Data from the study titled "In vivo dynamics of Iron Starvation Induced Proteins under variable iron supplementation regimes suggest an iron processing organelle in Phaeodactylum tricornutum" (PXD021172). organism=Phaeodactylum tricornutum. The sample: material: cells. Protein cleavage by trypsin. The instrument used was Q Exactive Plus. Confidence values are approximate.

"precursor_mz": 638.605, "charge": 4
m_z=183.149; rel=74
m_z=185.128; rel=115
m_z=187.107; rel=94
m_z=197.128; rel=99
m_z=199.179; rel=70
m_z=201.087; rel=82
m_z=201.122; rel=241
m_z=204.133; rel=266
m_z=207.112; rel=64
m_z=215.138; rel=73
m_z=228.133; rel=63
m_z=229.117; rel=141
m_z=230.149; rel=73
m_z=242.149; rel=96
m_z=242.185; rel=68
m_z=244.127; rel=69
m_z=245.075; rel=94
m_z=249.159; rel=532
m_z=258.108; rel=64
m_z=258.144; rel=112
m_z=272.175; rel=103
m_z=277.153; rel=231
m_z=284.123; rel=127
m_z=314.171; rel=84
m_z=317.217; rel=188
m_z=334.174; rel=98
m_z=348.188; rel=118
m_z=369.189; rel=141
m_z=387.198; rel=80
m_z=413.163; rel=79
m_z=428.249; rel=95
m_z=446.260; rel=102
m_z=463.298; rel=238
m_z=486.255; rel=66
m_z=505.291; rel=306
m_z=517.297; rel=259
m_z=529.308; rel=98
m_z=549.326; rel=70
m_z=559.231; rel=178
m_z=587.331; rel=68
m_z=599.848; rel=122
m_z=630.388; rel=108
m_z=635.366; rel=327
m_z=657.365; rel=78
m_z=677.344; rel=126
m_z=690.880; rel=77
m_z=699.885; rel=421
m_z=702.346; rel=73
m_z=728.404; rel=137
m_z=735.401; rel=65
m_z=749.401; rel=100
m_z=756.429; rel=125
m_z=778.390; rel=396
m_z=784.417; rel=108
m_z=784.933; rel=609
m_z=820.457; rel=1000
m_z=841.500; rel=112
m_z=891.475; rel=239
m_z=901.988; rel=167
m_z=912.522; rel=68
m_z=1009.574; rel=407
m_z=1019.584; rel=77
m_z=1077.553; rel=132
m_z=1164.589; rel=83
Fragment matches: no ion series assigned
Rank 1: no reliable match
Neutral mass: 2550.391 Da